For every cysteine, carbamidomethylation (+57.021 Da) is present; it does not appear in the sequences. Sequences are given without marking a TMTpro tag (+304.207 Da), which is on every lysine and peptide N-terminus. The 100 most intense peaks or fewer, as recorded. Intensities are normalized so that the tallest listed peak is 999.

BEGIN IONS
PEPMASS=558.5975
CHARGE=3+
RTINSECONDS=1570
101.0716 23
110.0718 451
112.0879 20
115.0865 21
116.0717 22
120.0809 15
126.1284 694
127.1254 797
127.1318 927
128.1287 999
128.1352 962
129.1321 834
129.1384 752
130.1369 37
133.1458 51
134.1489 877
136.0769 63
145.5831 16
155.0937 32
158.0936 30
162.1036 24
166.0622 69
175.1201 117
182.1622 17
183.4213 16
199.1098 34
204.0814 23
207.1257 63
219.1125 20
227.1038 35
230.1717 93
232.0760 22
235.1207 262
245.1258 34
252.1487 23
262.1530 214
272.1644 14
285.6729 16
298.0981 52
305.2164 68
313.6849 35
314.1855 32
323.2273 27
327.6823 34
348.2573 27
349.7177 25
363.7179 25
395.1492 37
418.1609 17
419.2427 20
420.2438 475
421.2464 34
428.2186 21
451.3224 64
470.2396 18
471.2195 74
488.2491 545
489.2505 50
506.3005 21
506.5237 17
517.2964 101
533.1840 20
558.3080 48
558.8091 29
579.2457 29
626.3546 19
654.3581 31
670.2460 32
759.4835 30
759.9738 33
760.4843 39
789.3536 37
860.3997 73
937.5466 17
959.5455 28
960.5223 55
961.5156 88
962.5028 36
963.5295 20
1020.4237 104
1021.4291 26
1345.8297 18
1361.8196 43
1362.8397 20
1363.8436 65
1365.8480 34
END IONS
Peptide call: DPHCAWDPESR
Confidence in the match: 0.99
Mods: only the fixed ones | Formula: C65[13C]7H105N19[15N]2O23S | Theoretical neutral mass: 1672.7588 Da | Precursor error: +7.1 ppm | Explained intensity: 87% | Organism: Mus musculus | Precursor neutral mass: 1672.771 Da | Order not fixed by the main ion series: W6-D7, P8-E9
Fragment ions: y1 at 175.12, y2 at 262.15, y4 at 488.25, y6 at 789.35, y7 at 860.40, y8 at 1020.42, y9(2+) at 579.25, b1 at 420.24, b2 at 517.30, b3 at 654.36, b3(2+) at 327.68, y1-NH3 at 158.09, y2-NH3 at 245.13, y4-H2O at 470.24, y4-NH3 at 471.22, int(PE-CO) at 199.11, int(CA-CO) at 204.08, int(PH-CO) at 207.13, int(PE) at 227.10, int(CA) at 232.08, int(PH) at 235.12, int(HC) at 298.10, int(PHC) at 395.15, int(CAWD) at 533.18, H immonium at 110.07, R-NH3 immonium at 112.09, whole tag at 305.22, reporter ion at 126.13, reporter ion at 127.13, reporter ion at 127.13, reporter ion at 128.13, reporter ion at 128.14, reporter ion at 129.13, reporter ion at 129.14, reporter ion at 130.14, reporter ion at 133.15, reporter ion at 134.15, b1 isotope at 421.25, y4 isotope at 489.25, y8 isotope at 1021.43

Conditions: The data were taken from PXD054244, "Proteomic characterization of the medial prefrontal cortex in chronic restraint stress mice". Sample: Mus musculus. The enzyme used for digestion was trypsin. Acquired on Orbitrap Fusion Lumos.